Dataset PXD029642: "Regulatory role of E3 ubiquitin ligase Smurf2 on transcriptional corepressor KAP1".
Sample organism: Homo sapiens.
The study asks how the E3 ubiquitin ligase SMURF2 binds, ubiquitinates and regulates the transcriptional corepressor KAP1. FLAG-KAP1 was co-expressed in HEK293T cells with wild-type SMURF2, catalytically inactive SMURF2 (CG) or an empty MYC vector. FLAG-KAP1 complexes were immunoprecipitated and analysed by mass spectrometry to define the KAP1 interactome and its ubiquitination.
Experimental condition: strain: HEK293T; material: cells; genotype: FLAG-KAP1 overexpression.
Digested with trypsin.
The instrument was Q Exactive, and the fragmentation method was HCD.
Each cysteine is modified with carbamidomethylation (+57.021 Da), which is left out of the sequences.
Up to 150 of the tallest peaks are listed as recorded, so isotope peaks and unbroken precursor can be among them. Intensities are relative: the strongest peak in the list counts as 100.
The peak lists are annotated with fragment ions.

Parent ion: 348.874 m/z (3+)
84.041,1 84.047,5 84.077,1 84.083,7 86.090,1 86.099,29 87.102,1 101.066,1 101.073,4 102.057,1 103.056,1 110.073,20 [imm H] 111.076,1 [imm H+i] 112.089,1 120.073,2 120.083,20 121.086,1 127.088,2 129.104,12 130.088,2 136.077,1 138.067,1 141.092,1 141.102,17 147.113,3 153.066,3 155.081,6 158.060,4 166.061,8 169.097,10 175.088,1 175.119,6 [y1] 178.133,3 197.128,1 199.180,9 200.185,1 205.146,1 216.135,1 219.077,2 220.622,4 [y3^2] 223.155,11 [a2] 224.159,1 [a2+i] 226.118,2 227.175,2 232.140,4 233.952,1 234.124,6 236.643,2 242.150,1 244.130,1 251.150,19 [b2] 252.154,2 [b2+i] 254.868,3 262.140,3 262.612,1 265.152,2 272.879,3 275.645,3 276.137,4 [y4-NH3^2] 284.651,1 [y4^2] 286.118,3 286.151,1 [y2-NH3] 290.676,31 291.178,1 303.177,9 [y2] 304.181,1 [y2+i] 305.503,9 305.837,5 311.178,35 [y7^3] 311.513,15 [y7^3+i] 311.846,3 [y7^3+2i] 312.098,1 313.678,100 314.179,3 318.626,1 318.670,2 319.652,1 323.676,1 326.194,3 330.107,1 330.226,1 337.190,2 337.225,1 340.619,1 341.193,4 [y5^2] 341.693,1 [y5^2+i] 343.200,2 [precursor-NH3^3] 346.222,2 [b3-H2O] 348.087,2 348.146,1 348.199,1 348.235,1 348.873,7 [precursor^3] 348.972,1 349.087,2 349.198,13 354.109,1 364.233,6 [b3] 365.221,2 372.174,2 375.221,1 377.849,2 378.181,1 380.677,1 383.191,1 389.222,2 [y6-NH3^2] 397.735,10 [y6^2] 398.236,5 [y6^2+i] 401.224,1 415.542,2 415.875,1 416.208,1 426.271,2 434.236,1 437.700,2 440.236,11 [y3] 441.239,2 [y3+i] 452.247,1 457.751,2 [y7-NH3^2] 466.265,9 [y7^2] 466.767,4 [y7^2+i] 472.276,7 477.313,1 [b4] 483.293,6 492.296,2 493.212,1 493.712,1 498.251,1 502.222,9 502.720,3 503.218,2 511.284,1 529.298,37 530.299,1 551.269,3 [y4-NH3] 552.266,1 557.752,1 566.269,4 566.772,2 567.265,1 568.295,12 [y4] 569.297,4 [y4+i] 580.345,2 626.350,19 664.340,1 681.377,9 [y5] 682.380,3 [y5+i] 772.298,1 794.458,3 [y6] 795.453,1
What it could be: {"LHLIQHQR": 0.80, "IHLIQHQR": 0.20}
Mass alone cannot separate the I and L versions.
Precursor neutral mass: 1043.600 Da